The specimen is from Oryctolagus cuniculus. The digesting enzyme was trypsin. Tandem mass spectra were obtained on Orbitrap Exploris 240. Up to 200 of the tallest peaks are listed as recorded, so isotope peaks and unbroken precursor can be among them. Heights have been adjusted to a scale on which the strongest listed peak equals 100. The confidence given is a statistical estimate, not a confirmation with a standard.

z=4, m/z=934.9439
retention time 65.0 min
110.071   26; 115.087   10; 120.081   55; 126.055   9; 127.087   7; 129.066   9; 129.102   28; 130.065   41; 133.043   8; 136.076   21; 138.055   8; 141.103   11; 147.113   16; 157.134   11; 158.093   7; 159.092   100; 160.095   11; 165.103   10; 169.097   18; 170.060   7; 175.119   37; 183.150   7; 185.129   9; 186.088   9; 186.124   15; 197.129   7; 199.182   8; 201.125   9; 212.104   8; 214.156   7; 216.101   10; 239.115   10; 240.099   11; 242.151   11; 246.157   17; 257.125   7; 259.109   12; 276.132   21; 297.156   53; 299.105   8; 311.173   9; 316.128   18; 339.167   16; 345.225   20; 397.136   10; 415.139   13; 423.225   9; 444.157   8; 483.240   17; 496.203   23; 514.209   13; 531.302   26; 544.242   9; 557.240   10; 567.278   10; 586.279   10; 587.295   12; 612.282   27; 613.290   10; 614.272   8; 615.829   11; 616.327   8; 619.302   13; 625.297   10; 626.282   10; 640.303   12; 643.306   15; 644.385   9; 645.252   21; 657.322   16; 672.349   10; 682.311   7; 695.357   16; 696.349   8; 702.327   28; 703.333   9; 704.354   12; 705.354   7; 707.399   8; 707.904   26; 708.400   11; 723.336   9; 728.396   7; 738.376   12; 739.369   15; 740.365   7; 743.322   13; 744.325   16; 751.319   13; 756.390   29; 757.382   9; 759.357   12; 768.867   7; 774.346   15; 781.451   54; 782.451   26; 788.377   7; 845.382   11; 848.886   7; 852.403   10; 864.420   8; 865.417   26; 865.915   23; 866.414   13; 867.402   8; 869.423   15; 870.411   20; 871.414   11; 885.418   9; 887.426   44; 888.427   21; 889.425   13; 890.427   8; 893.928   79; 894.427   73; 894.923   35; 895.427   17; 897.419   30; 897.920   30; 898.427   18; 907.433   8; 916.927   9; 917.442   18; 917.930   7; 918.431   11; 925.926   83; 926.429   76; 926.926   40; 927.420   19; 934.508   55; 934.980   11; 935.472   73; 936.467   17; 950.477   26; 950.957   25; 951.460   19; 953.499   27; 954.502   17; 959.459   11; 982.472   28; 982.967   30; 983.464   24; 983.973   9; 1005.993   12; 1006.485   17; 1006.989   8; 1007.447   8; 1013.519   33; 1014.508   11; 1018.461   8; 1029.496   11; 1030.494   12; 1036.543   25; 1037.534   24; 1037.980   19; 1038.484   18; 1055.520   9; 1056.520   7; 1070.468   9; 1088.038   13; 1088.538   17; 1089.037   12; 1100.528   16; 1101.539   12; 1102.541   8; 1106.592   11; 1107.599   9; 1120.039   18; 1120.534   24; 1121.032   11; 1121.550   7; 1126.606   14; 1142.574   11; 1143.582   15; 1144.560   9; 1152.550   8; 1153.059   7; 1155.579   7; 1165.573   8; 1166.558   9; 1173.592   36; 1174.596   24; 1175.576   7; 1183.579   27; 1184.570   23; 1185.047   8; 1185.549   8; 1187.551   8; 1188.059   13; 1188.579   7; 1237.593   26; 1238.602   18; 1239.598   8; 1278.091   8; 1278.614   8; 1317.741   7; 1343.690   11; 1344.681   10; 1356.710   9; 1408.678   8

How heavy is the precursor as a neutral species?
Mass (neutral) 3735.746 Da, computed as (m/z − 1.00728) × 4.

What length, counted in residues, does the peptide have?
33 residues in total.

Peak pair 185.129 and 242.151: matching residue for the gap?
For a gap of 57.022, the match is glycine (G), with residue mass 57.021.

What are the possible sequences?
IAGTNAEVMPAQWEFQIGPC(cam)EGIHM(ox)GDHLWVAR
Confidence: 99%
Other candidates: none close

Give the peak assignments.
| m/z | ion |
|---|---|
| 159.092 | imm W |
| 925.926 | y16^2+ |
| 893.928 | y16-CH4SO^2+ |
| 926.429 | y16^2+ M+1 |
| 894.427 | y16-CH4SO^2+ M+1 |
| 120.081 | imm F |
| 781.451 | y6 |
| 297.156 | int(PAQ) |
| 887.426 | b9 |
| 926.926 | y16^2+ M+2 |
| 175.119 | y1 |
| 1173.592 | y10-CH4SO |
| 894.923 | y16-CH4SO^2+ M+2 |
| 897.920 | y15^2+ M+1 |
| 897.419 | y15^2+ |
| 982.967 | y17^2+ M+1 |
| 756.390 | b8 |
| 982.472 | y17^2+ |
| 612.282 | int(PAQWE) |
| 1183.579 | b12 |
| 953.499 | y8 |
| 1237.593 | y10 |
| 950.477 | y17-CH4SO^2+ |
| 865.417 | y15-CH4SO^2+ |
| 531.302 | y4 |
| 110.071 | imm H |
| 782.451 | y6 M+1 |
| 1174.596 | y10-CH4SO M+1 |
| 1120.534 | y19^2+ M+1 |
| 983.464 | y17^2+ M+2 |
| 865.915 | y15-CH4SO^2+ M+1 |
| 888.427 | b9 M+1 |
| 345.225 | y3 |
| 870.411 | b9-NH3 |
| 1037.980 | y18-NH3^2+ |
| 927.420 | y16^2+ M+3 |
| 316.128 | int(WE) |
| 1238.602 | y10 M+1 |
| 898.427 | y15^2+ M+2 |
| 1038.484 | y18-NH3^2+ M+1 |
| 1120.039 | y19^2+ |
| 169.097 | int(PA) |
| 895.427 | y16-CH4SO^2+ M+3 |
| 1088.538 | y19-CH4SO^2+ M+1 |
| 246.157 | y2 |
| 483.240 | int(PAQW) |
| 954.502 | y8 M+1 |
| 657.322 | b7 |
| 1100.528 | y9 |
| 869.423 | b9-H2O |
| 739.369 | b8-NH3 |
| 619.302 | y10^2+ |
| 1088.038 | y19-CH4SO^2+ |
| 866.414 | y15-CH4SO^2+ M+2 |
| 889.425 | b9 M+2 |
| 1089.037 | y19-CH4SO^2+ M+2 |
| 640.303 | b7-NH3 |
| 738.376 | b8-H2O |
| 1101.539 | y9 M+1 |
| 704.354 | y12^2+ |
| 918.431 | y23^3+ |
| 1121.032 | y19^2+ M+2 |
| 141.103 | int(PA-CO) |
| 242.151 | b3 |
| 160.095 | imm W M+1 |
| 871.414 | b9-NH3 M+1 |
| 157.134 | a2 |
| 613.290 | int(PAQWE) M+1 |
| 557.240 | int(PC(cam)EGI) |
| 1055.520 | b11 |
| 916.927 | y16-H2O^2+ |
| 644.385 | y5 |
| 129.066 | int(AG) |
| 185.129 | b2 |
| 983.973 | y17^2+ M+3 |
| 1166.558 | b12-NH3 |
| 186.088 | int(NA) |
| 890.427 | b9 M+3 |
| 1165.573 | b12-H2O |
| 1102.541 | y9 M+2 |
| 1239.598 | y10 M+2 |
| 133.043 | imm C(cam) |
| 444.157 | int(GPC(cam)E) |
| 1155.579 | a12 |
| 728.396 | a8 |
| 158.093 | y1-NH3 |
| 768.867 | y13^2+ |
| 740.365 | b8-NH3 M+1 |
| 848.886 | y14^2+ |
| 214.156 | a3 |
| 1056.520 | b11 M+1 |
Likely co-fragmented peptide: QQVAPM(ox)DDETGKELVLALYDYQEK (3+, m/z 933.78): y1 147.113, b2 257.125, y4 567.278, y5 682.311, y8 1029.496, y9 1142.574